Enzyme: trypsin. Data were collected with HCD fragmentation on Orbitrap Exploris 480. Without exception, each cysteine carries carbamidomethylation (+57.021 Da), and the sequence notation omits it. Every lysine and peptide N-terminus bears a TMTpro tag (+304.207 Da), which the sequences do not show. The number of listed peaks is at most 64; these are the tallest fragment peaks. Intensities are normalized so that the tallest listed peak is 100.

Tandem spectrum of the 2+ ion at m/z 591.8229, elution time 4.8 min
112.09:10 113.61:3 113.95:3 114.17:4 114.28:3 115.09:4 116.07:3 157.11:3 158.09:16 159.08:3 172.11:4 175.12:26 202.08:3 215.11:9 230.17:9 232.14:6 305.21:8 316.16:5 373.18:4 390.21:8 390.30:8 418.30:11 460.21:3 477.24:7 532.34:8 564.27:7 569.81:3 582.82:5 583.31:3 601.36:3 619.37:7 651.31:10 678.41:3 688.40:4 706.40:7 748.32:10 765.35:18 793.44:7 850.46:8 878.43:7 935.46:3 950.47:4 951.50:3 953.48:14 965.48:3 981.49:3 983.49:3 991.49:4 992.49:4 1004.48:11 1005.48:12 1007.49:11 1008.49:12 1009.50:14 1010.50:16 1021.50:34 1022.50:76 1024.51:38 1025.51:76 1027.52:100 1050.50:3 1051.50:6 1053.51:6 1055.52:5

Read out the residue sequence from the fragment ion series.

The precursor has m/z 591.8229 and charge 2+, which gives a neutral mass of 1181.631 Da.

y ions read from the C-terminal end; the starting point is water plus a proton (19.018):
y1 175.12: +156.10 = R
y2 232.14: +57.02 = G
y4 390.21: +158.07 = tentatively A + S, or G + T, order unknown
y5 477.24: +87.03 = S
y6 564.27: +87.03 = S
y7 651.31: +87.04 = S
y8 765.35: +114.04 = N
From the last y ion up to MH+: 417.29 = L/I with the terminal +304.21

From the N-terminus, the b series, with one proton (1.007) as its origin:
b1 418.30: +417.29 = L/I with the terminal +304.21
b2 532.34: +114.04 = N
b3 619.37: +87.03 = S
b4 706.40: +87.03 = S
b5 793.44: +87.04 = S
b6 850.46: +57.02 = G
b7 951.50: +101.04 = T
The whole peptide (MH+ - H2O) lies 213.13 above the last b ion, matching tentatively G + R, or N + V, order unknown

Assigned peptide LNSSSGTGR, theoretical mass 1181.633 Da. These steps cannot tell L from I.

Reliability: almost certain
Annotated peaks:
| m/z | ion |
|---|---|
| 112.09 | imm(R-NH3) |
| 157.11 | y1-H2O |
| 158.09 | y1-NH3 |
| 175.12 | y1 |
| 215.11 | y2-NH3 |
| 232.14 | y2 |
| 305.21 | whole tag |
| 316.16 | y3-NH3 |
| 373.18 | y4-NH3 |
| 390.21 | y4 |
| 390.30 | a1 |
| 418.30 | b1 |
| 460.21 | y5-NH3 |
| 477.24 | y5 |
| 532.34 | b2 |
| 564.27 | y6 |
| 582.82 | prec-H2O++ |
| 583.31 | prec-NH3++ |
| 601.36 | b3-H2O |
| 619.37 | b3 |
| 651.31 | y7 |
| 678.41 | a4 |
| 688.40 | b4-H2O |
| 706.40 | b4 |
| 748.32 | y8-NH3 |
| 765.35 | y8 |
| 793.44 | b5 |
| 850.46 | b6 |
| 951.50 | b7 |